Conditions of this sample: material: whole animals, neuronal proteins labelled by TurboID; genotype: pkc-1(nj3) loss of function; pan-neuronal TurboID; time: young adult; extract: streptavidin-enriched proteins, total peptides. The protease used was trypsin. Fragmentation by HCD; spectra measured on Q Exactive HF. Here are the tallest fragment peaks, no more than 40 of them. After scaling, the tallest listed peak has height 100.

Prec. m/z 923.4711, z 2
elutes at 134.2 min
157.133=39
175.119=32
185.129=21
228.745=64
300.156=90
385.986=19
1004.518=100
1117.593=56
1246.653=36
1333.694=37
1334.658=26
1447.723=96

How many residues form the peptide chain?
16 residues long.

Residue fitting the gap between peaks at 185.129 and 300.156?
The spacing of 115.027 matches aspartate (D), whose residue mass is 115.027.

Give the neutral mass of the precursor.
First m/z − 1.00728, then × 2: 1844.928 Da.

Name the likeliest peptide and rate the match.
AIDVNSEINC(+57.02)ITEVIR - almost certain

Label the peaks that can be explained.
157.13  a2+
175.12  y1+
185.13  b2+
300.16  b3+
1004.52  y8+
1246.65  y10+
1447.72  y12+

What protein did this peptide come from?
Monoglyceride lipase faah-4 (faah-4, Q9U217), residues 120 to 135.

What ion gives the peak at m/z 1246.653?
m/z 1246.653 is due to y10+, that is, the last 10 residues (EINCITEVIR), charge 1+.